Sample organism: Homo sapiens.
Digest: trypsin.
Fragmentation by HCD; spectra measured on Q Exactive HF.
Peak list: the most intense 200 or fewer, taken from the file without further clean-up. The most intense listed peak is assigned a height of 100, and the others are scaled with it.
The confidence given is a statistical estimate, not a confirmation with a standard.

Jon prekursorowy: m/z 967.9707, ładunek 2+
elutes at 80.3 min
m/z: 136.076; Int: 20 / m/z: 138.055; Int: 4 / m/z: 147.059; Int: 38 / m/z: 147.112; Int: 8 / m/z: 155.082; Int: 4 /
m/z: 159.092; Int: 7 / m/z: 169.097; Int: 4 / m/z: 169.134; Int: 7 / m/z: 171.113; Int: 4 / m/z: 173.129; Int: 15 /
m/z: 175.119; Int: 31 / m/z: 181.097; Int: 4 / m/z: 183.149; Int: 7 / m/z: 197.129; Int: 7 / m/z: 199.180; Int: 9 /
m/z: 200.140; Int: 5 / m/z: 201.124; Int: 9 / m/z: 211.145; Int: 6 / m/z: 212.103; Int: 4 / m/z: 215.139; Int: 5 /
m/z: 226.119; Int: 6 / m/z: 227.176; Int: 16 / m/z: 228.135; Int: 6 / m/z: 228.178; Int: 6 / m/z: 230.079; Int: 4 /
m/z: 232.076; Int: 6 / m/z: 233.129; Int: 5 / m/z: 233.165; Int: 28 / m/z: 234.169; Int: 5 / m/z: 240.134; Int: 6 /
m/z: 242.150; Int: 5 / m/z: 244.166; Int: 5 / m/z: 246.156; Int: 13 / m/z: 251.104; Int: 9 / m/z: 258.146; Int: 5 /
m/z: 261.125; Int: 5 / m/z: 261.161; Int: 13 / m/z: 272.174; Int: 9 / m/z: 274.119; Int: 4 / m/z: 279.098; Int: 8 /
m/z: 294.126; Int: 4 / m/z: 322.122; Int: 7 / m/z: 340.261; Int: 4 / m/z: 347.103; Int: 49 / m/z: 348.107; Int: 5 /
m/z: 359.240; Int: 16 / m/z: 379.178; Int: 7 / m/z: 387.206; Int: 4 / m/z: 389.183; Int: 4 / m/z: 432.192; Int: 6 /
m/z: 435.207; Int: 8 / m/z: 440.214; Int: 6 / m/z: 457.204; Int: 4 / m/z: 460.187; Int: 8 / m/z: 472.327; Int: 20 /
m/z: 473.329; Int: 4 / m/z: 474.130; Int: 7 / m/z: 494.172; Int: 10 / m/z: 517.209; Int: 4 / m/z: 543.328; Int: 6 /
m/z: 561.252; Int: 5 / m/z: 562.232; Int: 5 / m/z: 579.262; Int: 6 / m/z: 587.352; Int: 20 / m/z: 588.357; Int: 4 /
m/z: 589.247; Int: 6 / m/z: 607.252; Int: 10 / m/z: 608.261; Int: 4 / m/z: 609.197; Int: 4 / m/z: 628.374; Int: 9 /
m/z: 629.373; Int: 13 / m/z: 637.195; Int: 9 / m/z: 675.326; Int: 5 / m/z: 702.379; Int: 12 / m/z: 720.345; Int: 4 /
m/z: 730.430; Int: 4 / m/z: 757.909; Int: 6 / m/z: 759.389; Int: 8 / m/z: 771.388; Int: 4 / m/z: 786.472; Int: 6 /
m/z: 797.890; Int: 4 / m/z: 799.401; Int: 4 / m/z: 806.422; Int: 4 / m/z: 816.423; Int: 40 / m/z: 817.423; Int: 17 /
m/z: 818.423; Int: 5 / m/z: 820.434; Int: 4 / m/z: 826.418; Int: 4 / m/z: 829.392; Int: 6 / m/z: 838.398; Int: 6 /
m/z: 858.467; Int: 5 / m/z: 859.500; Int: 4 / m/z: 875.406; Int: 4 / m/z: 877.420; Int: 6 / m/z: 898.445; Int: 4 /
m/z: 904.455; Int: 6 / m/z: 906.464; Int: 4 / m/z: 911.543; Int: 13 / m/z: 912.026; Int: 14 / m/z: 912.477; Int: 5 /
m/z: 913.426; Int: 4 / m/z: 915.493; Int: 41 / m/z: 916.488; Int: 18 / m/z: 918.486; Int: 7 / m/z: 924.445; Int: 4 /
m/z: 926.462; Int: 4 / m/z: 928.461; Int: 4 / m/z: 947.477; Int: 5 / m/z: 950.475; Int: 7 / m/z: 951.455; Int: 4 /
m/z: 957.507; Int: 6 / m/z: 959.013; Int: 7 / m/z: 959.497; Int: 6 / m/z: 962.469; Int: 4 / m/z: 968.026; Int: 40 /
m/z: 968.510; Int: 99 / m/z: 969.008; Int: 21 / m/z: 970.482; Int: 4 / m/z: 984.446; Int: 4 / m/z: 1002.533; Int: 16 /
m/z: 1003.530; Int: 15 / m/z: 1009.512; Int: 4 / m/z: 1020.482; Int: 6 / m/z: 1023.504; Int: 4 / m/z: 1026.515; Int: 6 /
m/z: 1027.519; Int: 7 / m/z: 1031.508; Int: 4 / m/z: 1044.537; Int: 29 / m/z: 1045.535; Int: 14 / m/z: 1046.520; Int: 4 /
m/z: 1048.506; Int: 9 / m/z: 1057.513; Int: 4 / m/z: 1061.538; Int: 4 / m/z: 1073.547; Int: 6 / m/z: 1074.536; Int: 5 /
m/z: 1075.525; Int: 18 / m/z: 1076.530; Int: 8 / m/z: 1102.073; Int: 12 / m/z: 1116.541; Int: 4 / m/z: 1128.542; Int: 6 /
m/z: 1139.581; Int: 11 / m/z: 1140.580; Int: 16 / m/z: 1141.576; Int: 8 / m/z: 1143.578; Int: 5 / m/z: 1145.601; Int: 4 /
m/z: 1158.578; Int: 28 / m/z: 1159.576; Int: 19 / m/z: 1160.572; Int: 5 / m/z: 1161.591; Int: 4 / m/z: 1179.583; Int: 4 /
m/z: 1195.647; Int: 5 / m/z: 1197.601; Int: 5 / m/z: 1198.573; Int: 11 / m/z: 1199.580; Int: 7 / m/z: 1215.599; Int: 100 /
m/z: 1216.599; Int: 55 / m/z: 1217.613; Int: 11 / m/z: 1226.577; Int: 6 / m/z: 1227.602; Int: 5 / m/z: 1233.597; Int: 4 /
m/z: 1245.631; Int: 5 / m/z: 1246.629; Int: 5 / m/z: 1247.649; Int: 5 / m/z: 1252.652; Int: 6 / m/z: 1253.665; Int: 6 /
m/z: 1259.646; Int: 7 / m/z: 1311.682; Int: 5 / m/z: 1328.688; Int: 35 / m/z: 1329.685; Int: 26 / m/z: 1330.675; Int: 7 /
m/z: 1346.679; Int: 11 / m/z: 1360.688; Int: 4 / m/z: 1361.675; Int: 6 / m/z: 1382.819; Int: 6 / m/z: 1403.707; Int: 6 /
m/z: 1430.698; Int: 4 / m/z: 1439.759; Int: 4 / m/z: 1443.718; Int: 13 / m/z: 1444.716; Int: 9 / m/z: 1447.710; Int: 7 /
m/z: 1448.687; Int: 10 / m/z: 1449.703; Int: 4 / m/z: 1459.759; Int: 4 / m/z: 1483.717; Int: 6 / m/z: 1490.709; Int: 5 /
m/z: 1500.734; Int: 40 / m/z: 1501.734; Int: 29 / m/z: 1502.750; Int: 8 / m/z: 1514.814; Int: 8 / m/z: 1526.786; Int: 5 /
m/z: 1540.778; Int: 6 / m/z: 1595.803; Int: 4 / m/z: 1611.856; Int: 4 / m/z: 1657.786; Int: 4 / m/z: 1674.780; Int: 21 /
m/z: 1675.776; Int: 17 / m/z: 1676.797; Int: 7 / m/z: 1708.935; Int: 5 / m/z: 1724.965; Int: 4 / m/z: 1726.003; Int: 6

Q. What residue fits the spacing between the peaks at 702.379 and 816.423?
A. Observed 114.044, residue mass 114.043, matched to asparagine (N).

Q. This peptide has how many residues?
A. Peptide length = 17 residues.

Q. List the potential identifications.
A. IFC(+71.04)GDLGNEVNDDILAR (good)

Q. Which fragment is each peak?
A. y1 +R = 175.119; y2 +A = 246.156; y3 +L = 359.240; y4 +I = 472.327; y5 +D = 587.352; y6 +D = 702.379; y7 +N = 816.423; y8 +V = 915.493; y9 +E = 1044.537; y10 +N = 1158.578; y11 +G = 1215.599; y12 +L = 1328.688; y13 +D = 1443.718; y14 +G = 1500.734; y15 +C(+71.04) = 1674.780; b2 +IF = 261.161; b3 +C(+71.04) = 435.207; b5 +GD = 607.252; b6 +L = 720.345; y7-NH3 = 799.401; y9-H2O = 1026.515; y9-NH3 = 1027.519; y11-H2O = 1197.601; y11-NH3 = 1198.573; y14-NH3 = 1483.717; b5-H2O = 589.247; a2 = 233.165; a5 = 579.262; LG internal = 171.113; IL-CO internal = 199.180; IL internal = 227.176; ND internal = 230.079; C(+71.04)G internal = 232.076; FC(+71.04)-CO internal = 294.126; FC(+71.04) internal = 322.122; C(+71.04)GD internal = 347.103; NEVN internal = 457.204; C(+71.04)GDL internal = 460.187; FC(+71.04)GD internal = 494.172; IL internal 13C = 228.178; a2 13C = 234.169; C(+71.04)GD internal 13C = 348.107; y4 13C = 473.329; y5 13C = 588.357; b5 13C = 608.261; y7 13C = 817.423; y7 13C2 = 818.423; y8 13C = 916.488; y9 13C = 1045.535; y10 13C = 1159.576; y10 13C2 = 1160.572; y11-NH3 13C = 1199.580; y11 13C = 1216.599; y12 13C = 1329.685; y13 13C = 1444.716; y14 13C = 1501.734; y14 13C2 = 1502.750; y15 13C = 1675.776